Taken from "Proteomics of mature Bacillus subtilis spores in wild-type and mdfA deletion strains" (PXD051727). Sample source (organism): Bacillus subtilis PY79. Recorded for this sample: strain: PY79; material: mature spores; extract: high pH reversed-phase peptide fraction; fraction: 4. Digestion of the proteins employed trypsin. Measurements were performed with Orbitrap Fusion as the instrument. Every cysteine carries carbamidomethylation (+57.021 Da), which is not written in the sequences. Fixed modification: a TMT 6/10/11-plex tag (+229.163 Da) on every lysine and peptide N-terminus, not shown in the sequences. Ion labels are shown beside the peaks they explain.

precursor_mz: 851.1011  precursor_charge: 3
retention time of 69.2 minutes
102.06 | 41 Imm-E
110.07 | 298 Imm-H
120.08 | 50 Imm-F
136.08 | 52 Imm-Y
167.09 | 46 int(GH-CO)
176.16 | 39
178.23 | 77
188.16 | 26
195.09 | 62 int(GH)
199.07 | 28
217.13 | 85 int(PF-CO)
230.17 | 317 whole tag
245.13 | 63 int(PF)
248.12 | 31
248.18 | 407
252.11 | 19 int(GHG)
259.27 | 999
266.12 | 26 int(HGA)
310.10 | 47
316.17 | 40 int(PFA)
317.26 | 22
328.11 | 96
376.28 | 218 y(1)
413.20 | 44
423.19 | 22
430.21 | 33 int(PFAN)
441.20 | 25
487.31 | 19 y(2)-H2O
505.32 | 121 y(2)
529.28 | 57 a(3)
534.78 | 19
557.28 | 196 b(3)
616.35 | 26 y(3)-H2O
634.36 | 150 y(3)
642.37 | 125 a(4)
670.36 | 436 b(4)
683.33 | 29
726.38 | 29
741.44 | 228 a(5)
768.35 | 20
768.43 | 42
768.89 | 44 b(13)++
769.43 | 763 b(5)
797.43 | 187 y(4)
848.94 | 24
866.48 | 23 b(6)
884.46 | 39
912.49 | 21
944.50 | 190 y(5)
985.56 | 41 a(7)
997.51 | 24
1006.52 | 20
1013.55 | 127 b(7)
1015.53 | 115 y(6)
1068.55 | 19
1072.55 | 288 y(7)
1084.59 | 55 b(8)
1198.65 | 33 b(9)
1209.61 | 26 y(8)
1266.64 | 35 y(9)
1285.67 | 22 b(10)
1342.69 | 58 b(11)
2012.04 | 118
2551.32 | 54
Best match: Q[Ammonia-loss]SELVPFANSGHGAFYEEK
Certainty: moderate, 70%
Other candidates: none close